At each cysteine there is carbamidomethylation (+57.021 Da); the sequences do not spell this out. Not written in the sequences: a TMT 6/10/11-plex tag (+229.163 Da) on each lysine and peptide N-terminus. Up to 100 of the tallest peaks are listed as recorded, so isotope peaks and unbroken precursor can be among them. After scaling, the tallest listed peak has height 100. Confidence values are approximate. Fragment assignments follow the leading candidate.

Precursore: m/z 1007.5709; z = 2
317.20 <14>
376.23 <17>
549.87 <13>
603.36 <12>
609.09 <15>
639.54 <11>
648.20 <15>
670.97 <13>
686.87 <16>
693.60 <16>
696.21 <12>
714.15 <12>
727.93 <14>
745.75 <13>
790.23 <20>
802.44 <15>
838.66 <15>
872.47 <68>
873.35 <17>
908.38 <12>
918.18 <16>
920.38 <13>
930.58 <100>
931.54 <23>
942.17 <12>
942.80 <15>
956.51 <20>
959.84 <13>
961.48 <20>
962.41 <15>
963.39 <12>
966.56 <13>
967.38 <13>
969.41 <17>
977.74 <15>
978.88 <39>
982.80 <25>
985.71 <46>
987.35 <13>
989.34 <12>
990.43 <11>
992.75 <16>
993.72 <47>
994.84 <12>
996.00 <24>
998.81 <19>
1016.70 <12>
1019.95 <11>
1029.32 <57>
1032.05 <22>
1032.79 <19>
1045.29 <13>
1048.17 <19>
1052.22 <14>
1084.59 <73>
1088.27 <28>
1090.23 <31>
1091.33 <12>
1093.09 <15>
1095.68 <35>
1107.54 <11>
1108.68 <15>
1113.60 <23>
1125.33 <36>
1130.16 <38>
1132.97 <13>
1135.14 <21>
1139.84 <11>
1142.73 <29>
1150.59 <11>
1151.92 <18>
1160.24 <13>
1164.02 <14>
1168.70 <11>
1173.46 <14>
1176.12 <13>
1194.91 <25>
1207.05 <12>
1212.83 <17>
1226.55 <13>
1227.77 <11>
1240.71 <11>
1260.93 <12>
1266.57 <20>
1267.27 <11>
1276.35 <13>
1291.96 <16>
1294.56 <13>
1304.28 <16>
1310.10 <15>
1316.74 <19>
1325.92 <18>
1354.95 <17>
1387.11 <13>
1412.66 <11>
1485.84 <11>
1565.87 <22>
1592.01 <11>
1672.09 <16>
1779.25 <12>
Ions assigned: 872.47: y7+, 985.71: y8+ +I, 1113.60: y9+ +Q, 1212.83: y10+ +V, 317.20: b1+ +S, 802.44: b5+, 1142.73: b8+ +VQI, 998.81: p-H2O++, 873.35: y7+ M+1
ID: SPFQLVQIPCVIVER [90%]
PTMs: only the fixed ones; Formula: C89[13C]4H153N22[15N]O24S; Theoretical neutral mass: 2013.1284 Da; Mass error: -0.6 ppm; Share of listed intensity explained: 13%; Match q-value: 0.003; Protein: Phosphatidylinositol 4-kinase type 2-beta (PI4K2B, Q8TCG2); Location: 437-451

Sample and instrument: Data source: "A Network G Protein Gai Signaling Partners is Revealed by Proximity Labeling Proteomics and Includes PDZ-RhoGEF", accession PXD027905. Sample: Homo sapiens. The digesting enzyme was trypsin. Instrument used: Orbitrap Fusion. Fragmentation used: CID. Low-resolution MS/MS; allow 0.5 m/z on fragment masses.